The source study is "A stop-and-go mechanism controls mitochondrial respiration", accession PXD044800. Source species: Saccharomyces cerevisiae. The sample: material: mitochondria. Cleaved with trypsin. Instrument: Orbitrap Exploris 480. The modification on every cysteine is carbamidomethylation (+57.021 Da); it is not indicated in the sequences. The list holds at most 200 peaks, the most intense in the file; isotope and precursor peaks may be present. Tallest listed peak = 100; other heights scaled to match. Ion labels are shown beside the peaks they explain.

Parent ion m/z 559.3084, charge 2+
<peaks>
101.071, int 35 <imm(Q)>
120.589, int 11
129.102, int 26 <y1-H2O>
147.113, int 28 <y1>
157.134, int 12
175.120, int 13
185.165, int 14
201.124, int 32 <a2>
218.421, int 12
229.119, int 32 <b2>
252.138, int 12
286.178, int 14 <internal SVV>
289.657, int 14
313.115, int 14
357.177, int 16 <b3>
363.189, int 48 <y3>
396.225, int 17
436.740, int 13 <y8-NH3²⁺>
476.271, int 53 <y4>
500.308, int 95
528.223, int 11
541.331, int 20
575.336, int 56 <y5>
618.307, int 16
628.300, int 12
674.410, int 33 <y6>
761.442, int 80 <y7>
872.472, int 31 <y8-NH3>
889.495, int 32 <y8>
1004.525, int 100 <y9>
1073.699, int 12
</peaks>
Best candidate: IDQSVVISEK, 0.99
PTMs: none; Elemental formula: C48H84N12O18; Error: -0.4 ppm; Bond coverage: 8 of 9; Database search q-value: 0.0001; Taxon: Saccharomyces cerevisiae; Observed mass: 1116.602 Da; Residues whose order the peaks leave open: S8-E9